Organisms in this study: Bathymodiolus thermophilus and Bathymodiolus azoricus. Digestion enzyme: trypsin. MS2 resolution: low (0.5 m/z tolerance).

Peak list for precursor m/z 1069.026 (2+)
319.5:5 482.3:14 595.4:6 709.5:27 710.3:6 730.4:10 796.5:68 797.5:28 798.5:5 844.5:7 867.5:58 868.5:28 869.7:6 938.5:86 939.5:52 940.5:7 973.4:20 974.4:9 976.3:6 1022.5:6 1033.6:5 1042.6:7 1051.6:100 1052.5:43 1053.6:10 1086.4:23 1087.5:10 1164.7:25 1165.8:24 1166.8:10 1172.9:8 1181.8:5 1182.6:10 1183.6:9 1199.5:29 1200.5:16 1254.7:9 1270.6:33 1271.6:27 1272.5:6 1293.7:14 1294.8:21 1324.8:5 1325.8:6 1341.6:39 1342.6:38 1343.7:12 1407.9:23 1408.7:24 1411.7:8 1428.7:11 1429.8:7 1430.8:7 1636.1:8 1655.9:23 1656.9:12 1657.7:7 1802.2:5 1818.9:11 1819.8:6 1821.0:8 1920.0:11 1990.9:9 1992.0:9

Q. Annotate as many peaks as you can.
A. {"482.3": "y4", "595.4": "y5 +I", "709.5": "y6 +N", "796.5": "y7 +S", "867.5": "y8 +A", "938.5": "y9 +A", "1051.6": "y10 +I", "1164.7": "y11 +I", "1293.7": "y12 +E", "1407.9": "y13 +N", "976.3": "y17 2+", "730.4": "b6", "844.5": "b7 +N", "973.4": "b8 +E", "1086.4": "b9 +I", "1199.5": "b10 +I", "1270.6": "b11 +A", "1341.6": "b12 +A", "1428.7": "b13 +S", "1655.9": "b15 +NI", "1818.9": "b16 +Y", "1920.0": "b17 +T", "1990.9": "b18 +A", "1182.6": "b10-NH3", "1324.8": "b12-NH3", "1411.7": "b13-NH3", "797.5": "y7 M+1", "868.5": "y8 M+1", "939.5": "y9 M+1", "974.4": "b8 M+1", "1052.5": "y10 M+1", "1087.5": "b9 M+1", "1183.6": "b10-NH3 M+1", "1200.5": "b10 M+1", "1271.6": "b11 M+1", "1342.6": "b12 M+1", "1408.7": "y13 M+1", "1429.8": "b13 M+1", "1656.9": "b15 M+1", "1819.8": "b16 M+1", "1992.0": "b18 M+1"}

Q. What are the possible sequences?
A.
* ADWEEVNEIIAASNIYTAK 99%

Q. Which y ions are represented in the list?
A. y4, y5, y6, y7, y8, y9, y10, y11, y12, y13 and y17.